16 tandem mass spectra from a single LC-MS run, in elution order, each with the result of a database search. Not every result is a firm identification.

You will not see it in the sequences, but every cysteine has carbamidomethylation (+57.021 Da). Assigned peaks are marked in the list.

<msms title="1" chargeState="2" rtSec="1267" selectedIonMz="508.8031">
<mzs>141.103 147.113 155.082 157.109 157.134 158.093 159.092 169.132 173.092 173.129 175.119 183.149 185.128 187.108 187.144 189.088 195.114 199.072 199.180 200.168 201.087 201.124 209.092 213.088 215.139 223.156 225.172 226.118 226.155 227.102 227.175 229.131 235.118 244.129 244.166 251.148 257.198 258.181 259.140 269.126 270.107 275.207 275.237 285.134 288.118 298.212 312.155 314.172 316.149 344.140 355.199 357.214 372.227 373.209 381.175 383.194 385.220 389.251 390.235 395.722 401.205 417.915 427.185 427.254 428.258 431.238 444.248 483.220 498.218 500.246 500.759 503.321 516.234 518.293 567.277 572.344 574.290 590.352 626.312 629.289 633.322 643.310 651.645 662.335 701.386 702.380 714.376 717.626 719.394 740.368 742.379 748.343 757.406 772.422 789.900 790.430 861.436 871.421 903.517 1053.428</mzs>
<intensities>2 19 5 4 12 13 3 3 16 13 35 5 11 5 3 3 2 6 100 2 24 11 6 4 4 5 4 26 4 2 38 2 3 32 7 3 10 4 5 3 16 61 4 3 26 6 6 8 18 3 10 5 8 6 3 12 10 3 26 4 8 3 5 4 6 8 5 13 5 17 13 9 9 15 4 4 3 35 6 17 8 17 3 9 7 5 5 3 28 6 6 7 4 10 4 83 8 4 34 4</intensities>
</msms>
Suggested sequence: unassigned

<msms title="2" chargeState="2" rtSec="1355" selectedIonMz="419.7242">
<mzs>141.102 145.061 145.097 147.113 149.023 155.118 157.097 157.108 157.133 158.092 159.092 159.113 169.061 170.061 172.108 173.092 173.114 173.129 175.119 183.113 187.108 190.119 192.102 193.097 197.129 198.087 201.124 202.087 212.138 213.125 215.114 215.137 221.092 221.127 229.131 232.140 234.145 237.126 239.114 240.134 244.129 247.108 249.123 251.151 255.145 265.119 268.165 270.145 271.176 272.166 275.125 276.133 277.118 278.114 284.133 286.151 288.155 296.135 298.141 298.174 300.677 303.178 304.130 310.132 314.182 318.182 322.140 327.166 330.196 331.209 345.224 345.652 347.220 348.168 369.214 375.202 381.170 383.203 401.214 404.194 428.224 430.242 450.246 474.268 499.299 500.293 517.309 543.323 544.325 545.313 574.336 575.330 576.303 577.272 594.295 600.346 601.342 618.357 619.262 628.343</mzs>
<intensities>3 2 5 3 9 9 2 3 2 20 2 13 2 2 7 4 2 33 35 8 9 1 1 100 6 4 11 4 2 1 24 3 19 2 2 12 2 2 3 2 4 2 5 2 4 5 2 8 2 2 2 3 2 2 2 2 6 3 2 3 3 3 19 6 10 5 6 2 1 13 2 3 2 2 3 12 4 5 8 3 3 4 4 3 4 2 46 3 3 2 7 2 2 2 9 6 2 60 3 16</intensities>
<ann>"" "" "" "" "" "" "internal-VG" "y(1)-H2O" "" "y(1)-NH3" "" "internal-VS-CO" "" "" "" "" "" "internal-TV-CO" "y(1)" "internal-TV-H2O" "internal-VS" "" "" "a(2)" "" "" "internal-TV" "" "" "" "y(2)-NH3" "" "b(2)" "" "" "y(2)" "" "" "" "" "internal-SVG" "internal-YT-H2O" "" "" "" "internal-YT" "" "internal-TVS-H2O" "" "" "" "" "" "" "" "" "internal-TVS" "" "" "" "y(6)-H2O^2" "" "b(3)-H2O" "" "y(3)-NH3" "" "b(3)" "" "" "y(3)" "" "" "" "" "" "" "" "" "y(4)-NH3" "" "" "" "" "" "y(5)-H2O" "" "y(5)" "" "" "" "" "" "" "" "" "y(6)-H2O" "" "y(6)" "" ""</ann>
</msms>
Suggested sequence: GYTVSVGR, 0.95

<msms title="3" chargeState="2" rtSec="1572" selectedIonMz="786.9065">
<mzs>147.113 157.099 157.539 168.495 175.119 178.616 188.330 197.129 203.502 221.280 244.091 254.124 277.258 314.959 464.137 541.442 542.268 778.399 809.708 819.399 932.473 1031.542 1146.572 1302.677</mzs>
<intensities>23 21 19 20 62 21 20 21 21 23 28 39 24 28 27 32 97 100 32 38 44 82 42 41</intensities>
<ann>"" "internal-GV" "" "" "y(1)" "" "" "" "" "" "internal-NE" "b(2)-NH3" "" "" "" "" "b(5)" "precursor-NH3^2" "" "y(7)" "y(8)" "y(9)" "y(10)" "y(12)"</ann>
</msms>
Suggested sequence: NRGVDVITNEVSNR, 0.90

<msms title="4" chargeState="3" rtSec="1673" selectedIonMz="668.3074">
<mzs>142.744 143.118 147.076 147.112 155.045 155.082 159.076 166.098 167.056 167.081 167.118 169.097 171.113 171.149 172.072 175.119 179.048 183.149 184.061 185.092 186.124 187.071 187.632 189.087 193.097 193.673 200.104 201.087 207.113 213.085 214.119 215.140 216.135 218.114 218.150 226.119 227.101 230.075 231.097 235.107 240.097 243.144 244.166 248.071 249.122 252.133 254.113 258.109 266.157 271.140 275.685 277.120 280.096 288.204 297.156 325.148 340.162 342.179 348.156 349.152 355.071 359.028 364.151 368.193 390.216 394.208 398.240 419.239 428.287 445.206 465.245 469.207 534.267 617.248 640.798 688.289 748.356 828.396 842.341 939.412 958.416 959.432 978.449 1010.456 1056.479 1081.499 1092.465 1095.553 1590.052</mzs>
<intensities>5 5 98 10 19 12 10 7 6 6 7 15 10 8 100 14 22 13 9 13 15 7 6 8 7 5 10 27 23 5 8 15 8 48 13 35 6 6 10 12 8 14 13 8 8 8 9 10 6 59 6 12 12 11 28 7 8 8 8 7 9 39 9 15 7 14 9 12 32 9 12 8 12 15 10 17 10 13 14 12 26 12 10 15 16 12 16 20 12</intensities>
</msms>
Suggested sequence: unidentified

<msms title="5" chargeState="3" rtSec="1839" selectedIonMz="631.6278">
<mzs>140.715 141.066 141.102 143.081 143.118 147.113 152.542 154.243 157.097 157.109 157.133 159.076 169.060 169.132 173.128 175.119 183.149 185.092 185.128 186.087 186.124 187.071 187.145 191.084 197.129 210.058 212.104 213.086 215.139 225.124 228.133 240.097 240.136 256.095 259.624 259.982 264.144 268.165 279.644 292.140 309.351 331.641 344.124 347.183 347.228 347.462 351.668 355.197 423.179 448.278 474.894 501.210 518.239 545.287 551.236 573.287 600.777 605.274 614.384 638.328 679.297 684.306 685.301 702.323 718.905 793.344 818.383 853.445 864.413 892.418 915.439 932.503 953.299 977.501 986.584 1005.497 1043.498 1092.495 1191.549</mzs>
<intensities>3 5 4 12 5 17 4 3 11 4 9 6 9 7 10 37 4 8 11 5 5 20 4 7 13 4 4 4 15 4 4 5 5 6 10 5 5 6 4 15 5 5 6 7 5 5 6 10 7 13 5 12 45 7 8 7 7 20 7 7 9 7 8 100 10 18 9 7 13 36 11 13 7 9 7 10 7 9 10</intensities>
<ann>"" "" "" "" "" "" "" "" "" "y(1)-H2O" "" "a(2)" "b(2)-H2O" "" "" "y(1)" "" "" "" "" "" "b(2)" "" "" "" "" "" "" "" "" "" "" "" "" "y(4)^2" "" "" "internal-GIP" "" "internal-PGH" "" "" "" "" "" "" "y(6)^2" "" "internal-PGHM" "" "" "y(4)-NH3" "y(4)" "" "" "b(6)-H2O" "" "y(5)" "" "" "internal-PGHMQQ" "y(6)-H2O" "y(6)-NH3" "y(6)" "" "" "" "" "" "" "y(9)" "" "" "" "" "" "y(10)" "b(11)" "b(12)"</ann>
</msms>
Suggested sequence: EGIPGHMQQGGVPSPMDR, 0.90

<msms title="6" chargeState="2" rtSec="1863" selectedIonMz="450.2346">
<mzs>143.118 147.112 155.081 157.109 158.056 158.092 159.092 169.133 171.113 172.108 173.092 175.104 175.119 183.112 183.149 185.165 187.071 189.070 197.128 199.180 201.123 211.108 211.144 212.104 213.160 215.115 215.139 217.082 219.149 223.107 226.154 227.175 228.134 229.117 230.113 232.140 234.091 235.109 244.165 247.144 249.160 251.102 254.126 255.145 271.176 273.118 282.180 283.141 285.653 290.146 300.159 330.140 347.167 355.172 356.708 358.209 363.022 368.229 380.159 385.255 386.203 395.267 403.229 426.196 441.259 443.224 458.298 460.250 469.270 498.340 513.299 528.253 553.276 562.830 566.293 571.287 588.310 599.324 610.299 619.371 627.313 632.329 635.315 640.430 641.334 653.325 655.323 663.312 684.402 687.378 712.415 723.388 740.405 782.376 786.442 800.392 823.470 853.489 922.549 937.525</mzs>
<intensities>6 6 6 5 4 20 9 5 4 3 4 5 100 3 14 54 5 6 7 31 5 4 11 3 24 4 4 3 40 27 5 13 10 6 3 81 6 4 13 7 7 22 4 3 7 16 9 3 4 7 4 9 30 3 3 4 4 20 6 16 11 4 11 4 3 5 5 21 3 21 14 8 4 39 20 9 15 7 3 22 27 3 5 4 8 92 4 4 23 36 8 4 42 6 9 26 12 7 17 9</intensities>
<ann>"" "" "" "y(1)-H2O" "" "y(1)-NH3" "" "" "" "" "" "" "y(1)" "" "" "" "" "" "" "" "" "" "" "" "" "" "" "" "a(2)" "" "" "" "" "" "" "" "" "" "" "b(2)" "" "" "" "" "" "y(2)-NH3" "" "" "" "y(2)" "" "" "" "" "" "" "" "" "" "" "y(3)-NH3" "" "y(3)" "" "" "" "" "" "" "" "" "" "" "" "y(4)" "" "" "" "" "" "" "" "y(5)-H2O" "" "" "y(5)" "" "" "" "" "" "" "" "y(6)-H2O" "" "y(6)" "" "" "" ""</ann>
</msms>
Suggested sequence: VFSYIDR, 0.99

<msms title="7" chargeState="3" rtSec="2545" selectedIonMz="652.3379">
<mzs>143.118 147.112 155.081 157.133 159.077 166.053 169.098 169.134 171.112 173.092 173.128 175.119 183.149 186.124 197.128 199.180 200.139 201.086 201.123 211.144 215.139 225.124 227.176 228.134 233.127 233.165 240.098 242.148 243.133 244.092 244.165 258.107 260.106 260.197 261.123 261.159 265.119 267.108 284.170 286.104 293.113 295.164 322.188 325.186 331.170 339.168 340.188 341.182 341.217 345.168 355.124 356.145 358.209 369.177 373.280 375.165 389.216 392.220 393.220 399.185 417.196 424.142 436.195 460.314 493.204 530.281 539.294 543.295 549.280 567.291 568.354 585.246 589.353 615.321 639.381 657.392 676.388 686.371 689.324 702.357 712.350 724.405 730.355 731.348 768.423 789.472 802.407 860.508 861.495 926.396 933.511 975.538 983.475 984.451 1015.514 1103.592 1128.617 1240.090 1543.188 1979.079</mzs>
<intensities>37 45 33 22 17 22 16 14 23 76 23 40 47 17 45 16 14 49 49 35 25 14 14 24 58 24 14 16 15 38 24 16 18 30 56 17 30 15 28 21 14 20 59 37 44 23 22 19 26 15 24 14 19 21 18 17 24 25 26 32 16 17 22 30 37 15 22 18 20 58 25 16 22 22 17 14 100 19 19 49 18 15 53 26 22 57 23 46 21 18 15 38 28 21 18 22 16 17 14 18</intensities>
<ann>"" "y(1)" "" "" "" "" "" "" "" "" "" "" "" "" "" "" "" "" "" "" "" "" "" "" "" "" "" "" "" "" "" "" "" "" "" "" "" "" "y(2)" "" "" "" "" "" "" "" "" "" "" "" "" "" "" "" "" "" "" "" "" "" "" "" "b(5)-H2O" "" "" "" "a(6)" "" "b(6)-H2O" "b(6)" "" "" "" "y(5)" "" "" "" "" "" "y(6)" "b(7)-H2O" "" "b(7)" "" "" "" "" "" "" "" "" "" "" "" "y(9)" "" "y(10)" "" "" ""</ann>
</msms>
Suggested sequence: HGASTIYPIEALSPYAHK, 0.90

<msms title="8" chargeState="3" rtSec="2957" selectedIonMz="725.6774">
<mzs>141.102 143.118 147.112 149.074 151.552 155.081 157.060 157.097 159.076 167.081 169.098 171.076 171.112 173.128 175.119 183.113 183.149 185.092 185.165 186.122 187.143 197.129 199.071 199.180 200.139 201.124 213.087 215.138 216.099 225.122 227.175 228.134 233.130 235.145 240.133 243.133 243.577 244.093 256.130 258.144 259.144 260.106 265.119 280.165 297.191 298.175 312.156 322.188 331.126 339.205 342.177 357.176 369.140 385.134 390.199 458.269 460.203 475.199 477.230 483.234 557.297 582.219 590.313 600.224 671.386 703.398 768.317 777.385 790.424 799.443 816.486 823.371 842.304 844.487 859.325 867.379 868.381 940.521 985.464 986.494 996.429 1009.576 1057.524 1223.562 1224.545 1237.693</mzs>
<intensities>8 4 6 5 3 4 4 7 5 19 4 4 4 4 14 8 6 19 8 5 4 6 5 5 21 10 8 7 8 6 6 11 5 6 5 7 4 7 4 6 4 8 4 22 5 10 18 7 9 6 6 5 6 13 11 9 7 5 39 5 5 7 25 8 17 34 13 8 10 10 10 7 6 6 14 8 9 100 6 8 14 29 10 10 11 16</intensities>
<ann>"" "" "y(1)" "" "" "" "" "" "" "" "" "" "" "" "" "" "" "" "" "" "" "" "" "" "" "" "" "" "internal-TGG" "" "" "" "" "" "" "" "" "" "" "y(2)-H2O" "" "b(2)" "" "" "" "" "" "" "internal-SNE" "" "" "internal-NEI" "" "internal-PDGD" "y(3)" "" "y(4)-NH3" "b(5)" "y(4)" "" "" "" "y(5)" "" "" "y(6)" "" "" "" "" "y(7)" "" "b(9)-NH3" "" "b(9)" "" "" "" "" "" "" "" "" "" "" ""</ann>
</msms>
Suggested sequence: MQTGGPDGDLGSNEILLSNEK, 0.90
Likely interfering peptide: NINLEVSDDEFR [z=2] - y(1) 175.12, b(2) 228.13, y(2) 322.19, b(3) 342.18, y(6) 768.32, y(7) 867.38, y(8) 996.43, y(10) 1223.56

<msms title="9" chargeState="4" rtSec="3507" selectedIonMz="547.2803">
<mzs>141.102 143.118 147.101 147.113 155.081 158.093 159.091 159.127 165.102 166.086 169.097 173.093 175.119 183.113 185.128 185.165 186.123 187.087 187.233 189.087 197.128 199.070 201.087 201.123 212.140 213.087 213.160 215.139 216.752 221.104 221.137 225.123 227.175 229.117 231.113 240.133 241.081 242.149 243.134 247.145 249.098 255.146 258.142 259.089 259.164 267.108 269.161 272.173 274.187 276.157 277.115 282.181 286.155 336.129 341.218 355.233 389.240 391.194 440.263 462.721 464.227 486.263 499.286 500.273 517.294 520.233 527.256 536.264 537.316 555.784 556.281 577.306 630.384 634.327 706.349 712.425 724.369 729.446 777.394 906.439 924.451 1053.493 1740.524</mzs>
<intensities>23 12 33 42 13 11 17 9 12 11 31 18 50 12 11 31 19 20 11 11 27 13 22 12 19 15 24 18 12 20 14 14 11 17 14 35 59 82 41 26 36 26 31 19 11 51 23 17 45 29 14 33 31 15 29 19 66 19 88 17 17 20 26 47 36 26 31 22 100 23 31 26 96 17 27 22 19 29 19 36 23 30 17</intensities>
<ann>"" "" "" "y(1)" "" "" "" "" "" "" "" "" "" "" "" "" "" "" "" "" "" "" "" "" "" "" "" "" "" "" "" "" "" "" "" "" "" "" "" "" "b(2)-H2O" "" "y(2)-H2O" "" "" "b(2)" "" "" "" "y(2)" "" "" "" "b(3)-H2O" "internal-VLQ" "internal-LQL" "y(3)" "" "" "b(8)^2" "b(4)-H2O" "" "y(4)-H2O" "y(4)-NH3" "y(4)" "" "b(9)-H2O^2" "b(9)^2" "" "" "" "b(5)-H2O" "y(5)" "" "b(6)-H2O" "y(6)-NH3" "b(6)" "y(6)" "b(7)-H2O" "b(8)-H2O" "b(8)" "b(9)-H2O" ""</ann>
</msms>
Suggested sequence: EHSKLEAEFQEEVLQLEK, 0.99

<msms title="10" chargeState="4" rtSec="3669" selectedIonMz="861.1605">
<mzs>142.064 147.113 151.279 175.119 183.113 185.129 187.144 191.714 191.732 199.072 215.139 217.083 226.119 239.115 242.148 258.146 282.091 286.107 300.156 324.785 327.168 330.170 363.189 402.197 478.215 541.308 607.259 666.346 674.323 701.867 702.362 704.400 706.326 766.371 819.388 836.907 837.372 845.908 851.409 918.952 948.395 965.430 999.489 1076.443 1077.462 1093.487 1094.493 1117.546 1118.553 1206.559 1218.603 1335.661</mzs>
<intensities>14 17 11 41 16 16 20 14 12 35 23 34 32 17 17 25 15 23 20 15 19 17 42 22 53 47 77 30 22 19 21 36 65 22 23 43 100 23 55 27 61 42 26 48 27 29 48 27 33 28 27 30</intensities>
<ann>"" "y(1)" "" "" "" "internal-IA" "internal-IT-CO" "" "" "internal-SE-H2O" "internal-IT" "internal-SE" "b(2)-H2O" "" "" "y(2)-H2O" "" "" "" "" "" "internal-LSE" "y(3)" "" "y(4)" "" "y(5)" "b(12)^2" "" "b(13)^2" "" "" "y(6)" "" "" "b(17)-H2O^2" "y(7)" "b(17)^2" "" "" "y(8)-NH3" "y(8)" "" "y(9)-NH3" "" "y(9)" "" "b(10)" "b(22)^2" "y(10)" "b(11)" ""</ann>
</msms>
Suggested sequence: DKSTNKDQSITIASGSGLSESEIQQMVEDSEK, 0.90

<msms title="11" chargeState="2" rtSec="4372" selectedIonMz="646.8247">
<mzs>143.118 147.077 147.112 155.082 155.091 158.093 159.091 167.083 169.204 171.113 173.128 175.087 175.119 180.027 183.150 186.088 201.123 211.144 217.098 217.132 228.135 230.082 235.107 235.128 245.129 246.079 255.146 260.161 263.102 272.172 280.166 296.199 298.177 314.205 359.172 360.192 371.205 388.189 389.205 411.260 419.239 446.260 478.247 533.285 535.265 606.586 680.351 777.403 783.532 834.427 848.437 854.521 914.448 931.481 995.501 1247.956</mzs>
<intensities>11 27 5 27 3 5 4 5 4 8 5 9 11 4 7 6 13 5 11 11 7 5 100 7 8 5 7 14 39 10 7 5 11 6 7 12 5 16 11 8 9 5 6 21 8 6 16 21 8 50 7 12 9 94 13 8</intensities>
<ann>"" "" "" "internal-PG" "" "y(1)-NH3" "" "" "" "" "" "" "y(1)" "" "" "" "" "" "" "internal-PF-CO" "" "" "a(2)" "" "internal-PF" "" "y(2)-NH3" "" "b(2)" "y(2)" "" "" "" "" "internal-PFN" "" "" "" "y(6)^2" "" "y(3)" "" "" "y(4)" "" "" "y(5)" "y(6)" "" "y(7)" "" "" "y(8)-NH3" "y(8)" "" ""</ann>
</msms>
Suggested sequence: DFVPGPFNFPR, 0.99

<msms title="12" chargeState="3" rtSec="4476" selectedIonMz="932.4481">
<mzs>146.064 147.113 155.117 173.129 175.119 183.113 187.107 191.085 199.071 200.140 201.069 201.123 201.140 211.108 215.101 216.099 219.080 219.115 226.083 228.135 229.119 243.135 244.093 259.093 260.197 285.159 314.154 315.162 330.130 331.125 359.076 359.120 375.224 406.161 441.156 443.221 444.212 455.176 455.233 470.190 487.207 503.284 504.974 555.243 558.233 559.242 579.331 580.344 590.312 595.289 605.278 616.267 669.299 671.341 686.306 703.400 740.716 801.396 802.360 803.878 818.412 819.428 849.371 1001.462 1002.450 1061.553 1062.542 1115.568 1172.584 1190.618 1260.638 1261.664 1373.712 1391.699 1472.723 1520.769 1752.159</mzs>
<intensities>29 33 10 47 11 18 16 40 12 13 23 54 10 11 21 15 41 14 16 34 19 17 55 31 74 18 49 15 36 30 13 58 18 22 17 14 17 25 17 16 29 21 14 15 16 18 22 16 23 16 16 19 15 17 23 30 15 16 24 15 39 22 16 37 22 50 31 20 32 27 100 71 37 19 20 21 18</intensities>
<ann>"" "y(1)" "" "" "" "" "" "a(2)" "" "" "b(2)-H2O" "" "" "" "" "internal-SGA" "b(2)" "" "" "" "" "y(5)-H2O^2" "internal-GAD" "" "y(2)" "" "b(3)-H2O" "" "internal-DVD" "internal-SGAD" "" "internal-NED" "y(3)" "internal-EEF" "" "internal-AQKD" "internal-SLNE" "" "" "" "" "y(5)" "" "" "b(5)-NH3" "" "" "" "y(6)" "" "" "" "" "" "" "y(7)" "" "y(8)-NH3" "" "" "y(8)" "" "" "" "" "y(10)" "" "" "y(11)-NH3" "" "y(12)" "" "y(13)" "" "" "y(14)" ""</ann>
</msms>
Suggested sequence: MSLNEDVDLEEFIAQKDDLSGADIK, 0.99

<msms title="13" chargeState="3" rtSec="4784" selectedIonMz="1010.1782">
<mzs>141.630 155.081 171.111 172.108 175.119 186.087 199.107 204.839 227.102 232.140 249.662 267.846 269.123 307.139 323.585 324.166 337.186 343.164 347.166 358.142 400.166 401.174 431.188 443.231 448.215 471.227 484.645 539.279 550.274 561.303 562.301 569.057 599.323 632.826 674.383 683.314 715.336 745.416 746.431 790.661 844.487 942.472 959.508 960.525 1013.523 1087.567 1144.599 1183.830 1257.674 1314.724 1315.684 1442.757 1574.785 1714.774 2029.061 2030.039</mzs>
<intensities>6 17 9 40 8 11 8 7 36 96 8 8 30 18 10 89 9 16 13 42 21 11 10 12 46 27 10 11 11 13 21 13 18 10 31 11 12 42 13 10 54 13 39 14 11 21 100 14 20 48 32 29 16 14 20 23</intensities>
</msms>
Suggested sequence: unassigned

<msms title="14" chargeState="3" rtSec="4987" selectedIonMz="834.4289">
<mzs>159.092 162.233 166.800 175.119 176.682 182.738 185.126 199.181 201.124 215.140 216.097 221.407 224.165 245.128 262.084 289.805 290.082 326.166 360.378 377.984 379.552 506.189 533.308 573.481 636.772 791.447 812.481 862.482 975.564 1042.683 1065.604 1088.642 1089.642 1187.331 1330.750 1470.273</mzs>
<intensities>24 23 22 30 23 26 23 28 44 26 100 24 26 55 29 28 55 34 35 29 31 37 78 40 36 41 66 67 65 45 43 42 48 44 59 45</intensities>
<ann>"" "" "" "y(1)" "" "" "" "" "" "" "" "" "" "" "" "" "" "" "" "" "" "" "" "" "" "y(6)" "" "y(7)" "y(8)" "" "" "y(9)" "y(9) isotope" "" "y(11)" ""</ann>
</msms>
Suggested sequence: VACEISSTEGHELLLAELLFNR, 0.90

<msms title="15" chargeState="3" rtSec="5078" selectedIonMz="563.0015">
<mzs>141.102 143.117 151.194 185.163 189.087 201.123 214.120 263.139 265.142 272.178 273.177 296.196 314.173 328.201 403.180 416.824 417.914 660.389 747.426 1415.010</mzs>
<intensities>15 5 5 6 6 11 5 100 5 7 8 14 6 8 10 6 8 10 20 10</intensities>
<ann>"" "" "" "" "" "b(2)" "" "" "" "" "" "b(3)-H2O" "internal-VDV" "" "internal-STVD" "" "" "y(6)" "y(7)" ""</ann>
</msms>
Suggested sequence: LSLVVESLVSTVDVVK, 0.60

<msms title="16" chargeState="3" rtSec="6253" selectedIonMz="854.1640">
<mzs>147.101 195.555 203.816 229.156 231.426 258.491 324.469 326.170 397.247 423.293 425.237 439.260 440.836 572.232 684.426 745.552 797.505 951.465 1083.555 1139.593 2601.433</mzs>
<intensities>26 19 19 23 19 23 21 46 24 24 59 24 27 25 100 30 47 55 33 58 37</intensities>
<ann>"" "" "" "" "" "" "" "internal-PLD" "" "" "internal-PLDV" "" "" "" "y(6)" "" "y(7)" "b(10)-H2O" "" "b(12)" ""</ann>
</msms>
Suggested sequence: AIMHSTAGSLIGIGEIVLLPLDVLK, 0.60

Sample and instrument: The sample analysed here came from Madurella mycetomatis. Sample conditions: strain: MM55; material: mycelia; treatment: iron limitation; time: 7 days; medium: iron-deplete yeast nitrogen base with glucose and glutamine, pH 6.5; extract: SDS lysate, FASP tryptic digest. Digestion was done with trypsin. Spectra were recorded on Q Exactive using HCD fragmentation.